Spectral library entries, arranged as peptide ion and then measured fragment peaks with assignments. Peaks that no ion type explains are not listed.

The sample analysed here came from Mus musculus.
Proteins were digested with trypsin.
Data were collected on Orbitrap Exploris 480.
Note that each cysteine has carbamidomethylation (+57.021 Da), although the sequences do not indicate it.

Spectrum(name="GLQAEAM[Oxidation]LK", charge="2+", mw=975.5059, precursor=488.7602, ions=[
    (129.101,0.34,"y1-H2O"),
    (130.086,0.15,"y1-NH3"),
    (143.117,1.00,"a2"),
    (147.112,0.22,"y1"),
    (171.112,0.27,"b2"),
    (183.076,0.06,"internal-AE-H2O"),
    (200.102,0.04,"internal-QA"),
    (201.085,0.06,"internal-AE"),
    (219.079,0.04,"internal-AM[Oxidation]"),
    (260.195,0.15,"y2"),
    (272.124,0.05,"internal-AEA"),
    (299.171,0.08,"b3"),
    (330.108,0.05,"internal-EAM[Oxidation]-H2O"),
    (343.232,0.04,"y3-CH4SO"),
    (348.121,0.04,"internal-EAM[Oxidation]"),
    (407.230,0.10,"y3"),
    (414.269,0.10,"y4-CH4SO"),
    (419.155,0.04,"internal-AEAM[Oxidation]"),
    (478.267,0.23,"y4"),
    (543.313,0.11,"y5-CH4SO"),
    (589.300,0.11,"y5-H2O"),
    (607.309,0.23,"y5"),
    (614.350,0.40,"y6-CH4SO"),
    (678.345,0.41,"y6"),
    (742.403,0.16,"y7-CH4SO"),
    (788.392,0.42,"y7-H2O"),
    (789.380,0.19,"y7-NH3"),
    (806.406,0.16,"y7")
])
How sure: confident

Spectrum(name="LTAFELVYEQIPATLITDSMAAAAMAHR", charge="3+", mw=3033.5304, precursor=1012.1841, ions=[
    (120.080,0.15,"immonium F"),
    (136.075,0.11,"immonium Y"),
    (169.096,0.07,"internal-PA"),
    (175.118,0.12,"y1"),
    (187.143,0.06,"a2"),
    (191.117,0.05,"internal-AF-CO"),
    (197.127,0.13,"b2-H2O"),
    (215.138,0.08,"b2"),
    (219.111,0.07,"internal-AF"),
    (240.097,0.06,"internal-EQ-H2O"),
    (242.149,0.06,"internal-QI"),
    (252.132,0.12,"internal-PAT-H2O"),
    (258.107,0.11,"internal-EQ"),
    (268.163,0.17,"b3-H2O"),
    (270.143,0.16,"internal-PAT"),
    (277.117,0.11,"internal-FE"),
    (293.111,0.08,"internal-YE"),
    (312.179,0.06,"y2"),
    (348.152,0.12,"internal-AFE"),
    (390.200,0.10,"internal-FEL"),
    (421.169,0.35,"internal-YEQ"),
    (449.198,0.08,"internal-TAFE"),
    (461.235,0.07,"internal-AFEL"),
    (496.315,0.11,"internal-PATLI"),
    (514.250,0.07,"y4"),
    (520.237,0.08,"internal-VYEQ"),
    (544.274,0.14,"b5-H2O"),
    (562.285,0.20,"b5"),
    (585.290,0.14,"y5"),
    (656.327,0.15,"y6"),
    (657.352,0.08,"b6-H2O"),
    (675.371,0.14,"b6"),
    (727.366,0.19,"y7"),
    (756.415,0.05,"b7-H2O"),
    (774.436,0.12,"b7"),
    (780.390,0.08,"y15(2+)"),
    (798.401,0.29,"y8"),
    (929.439,0.18,"y9"),
    (1016.473,0.37,"y10"),
    (1131.502,0.30,"y11"),
    (1194.612,0.06,"b10"),
    (1232.546,0.81,"y12"),
    (1307.664,0.11,"b11"),
    (1345.630,0.31,"y13"),
    (1458.704,0.12,"y14"),
    (1559.760,0.13,"y15"),
    (1709.842,0.08,"y17-H2O"),
    (1727.852,1.00,"y17"),
    (1840.941,0.12,"y18")
])
How sure: confident